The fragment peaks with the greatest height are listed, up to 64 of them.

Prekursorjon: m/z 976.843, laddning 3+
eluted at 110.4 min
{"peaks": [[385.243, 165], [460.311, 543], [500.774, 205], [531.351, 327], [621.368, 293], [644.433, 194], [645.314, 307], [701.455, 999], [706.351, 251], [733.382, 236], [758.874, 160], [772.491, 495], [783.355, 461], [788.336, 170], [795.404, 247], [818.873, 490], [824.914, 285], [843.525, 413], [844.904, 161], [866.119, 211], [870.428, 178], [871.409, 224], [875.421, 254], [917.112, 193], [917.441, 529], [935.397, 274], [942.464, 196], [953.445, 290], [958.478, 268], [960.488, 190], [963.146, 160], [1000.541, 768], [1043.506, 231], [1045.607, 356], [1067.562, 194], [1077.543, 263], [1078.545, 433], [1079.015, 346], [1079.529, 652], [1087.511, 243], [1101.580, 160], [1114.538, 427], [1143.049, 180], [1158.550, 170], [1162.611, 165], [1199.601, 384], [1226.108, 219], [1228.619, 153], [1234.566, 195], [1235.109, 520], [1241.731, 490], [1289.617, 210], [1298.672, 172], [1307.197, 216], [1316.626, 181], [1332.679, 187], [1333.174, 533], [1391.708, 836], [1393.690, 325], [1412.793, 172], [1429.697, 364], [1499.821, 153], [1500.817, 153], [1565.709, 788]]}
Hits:
1. MIAPEGPVYQ(+0.98)AGTLSGNPVAMAAGLATLVK (0.98)
Chemical formula: C130H214N32O40S2 | Order taken from the database: M1-V8, G12-T13, G16-N17, P18-V19, A20-M21, T27-K30
Explained peaks: y4 (460.311), y5 (531.351), y6 (644.433), y7 (701.455), y8 (772.491), y9 (843.525), y11 (1045.607), y13 (1241.731), y13++ (621.368), y15 (1412.793), y16 (1499.821), y22++ (1067.562), b8 (795.404), b9 (958.478), b10 (1087.511), b11 (1158.550), b13 (1316.626), b14 (1429.697), y27-NH3++ (1298.672), internal-ATLV (385.243), y16 isotope (1500.817)

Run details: Conditions of this sample: organism: acid mine drainage microbial community; material: biofilm; time: time point 0; setting: laboratory bioreactor, 40 °C, aerobic. The peptides come from proteins digested with trypsin. Mass spectrometer: LTQ Orbitrap Velos. Fragmentation method: CID.